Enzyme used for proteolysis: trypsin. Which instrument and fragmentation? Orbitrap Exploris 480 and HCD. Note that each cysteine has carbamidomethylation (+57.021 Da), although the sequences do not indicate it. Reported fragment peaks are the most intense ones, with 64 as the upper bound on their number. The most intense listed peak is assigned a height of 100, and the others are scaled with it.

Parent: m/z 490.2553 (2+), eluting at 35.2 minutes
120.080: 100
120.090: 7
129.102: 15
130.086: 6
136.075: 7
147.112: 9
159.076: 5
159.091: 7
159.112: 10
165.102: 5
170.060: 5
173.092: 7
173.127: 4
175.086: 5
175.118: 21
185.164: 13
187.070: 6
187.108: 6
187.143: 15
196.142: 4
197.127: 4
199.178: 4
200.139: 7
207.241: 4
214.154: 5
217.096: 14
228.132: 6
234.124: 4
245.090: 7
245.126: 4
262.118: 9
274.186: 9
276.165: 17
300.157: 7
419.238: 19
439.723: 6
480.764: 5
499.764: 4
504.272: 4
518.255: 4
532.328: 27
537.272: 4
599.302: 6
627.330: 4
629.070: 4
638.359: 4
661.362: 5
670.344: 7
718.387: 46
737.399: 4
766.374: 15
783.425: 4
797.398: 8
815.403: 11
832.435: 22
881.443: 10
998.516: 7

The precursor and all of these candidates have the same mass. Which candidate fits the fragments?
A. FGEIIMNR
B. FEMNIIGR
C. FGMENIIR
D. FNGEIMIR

FNGEIMIR, option D. Matched b and y fragment ions: 2 for A, 2 for B, 2 for C and 7 for D.

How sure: confident
Interpreted peaks: 175.118: y1, 419.238: y3, 532.328: y4, 661.362: y5, 718.387: y6, 832.435: y7, 262.118: b2, 815.403: y7-NH3, 245.090: b2-NH3, 234.124: a2, 159.076: GE-CO internal, 187.070: GE internal, 120.080: Imm-F